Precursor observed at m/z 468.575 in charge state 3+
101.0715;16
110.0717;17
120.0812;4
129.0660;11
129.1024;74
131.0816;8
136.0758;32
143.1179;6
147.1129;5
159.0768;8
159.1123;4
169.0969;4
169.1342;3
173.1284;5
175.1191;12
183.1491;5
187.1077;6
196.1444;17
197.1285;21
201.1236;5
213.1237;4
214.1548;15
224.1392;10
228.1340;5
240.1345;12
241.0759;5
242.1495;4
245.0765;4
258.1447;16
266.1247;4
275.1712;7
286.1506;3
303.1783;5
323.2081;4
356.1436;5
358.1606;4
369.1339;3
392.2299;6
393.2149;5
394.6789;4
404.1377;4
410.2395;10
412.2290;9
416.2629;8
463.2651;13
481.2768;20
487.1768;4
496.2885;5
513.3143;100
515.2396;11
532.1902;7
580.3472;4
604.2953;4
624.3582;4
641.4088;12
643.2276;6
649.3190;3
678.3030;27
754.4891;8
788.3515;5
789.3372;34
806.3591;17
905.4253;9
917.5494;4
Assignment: QIVSAVQYCHQK [secure, 99%]
Monoisotopic mass: 1402.7027 Da
Intensity explained: 48%
Cleavages seen: 8 of 11
Neutral mass: 1402.703 Da
Order not shown by the fragments: Q1-I2, V3-A5
Labelled peaks: y1+ = 147.1129, y2+ = 275.1712, y3+ = 412.2290, y4+ = 515.2396, y5+ = 678.3030, y6+ = 806.3591, y7+ = 905.4253, b2+ = 242.1495, y1-H2O+ = 129.1024, y2-NH3+ = 258.1447, y6-NH3+ = 789.3372, b2-H2O+ = 224.1392, b3-H2O+ = 323.2081, b4-H2O+ = 410.2395, b5-H2O+ = 481.2768, b6-H2O+ = 580.3472, a1+ = 101.0715, a2+ = 214.1548, int. CHQ = 369.1339, int. YCH = 404.1377, imm(H) = 110.0717, imm(Y) = 136.0758

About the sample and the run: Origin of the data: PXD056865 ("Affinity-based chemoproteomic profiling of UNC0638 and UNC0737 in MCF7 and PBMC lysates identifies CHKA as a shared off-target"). Sample source (organism): Homo sapiens. Experimental condition: strain: MCF7; material: whole cell lysate; extract: affinity pull-down on immobilised UNC0965 (biotinylated UNC0638). Digestion of the proteins employed trypsin. Mass spectrometer used: Q Exactive. Fragments with a clear isotope pattern were recalculated as singly charged ions.